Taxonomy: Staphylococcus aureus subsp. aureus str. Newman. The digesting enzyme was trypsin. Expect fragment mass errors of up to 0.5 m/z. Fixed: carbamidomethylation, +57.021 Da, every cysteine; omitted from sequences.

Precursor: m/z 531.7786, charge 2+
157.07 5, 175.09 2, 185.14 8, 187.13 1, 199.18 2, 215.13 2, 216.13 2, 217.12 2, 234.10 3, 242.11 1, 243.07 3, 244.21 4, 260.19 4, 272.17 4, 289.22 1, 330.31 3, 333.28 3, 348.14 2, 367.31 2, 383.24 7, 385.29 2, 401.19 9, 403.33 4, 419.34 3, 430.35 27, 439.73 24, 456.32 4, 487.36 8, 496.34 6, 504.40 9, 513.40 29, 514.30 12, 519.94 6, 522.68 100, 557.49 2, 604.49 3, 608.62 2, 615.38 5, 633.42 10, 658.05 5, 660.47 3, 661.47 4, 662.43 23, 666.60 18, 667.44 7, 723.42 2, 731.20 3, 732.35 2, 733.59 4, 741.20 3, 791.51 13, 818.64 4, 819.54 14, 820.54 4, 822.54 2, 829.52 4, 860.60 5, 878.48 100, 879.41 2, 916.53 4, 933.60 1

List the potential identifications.
AISEMTPVSK
How sure: near certain

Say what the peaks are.
234.10: y2
333.28: y3
430.35: y4
662.43: y6
791.51: y7
878.48: y8
439.73: y8++
496.34: y9++
185.14: b2
272.17: b3
401.19: b4
633.42: b6
829.52: b8
916.53: b9
217.12: y2-NH3
513.40: y5-H2O
860.60: y8-H2O
487.36: y9-H2O++
383.24: b4-H2O
615.38: b6-H2O
157.07: a2
244.21: a3
504.40: a5
522.68: precursor-H2O++
879.41: y8 isotope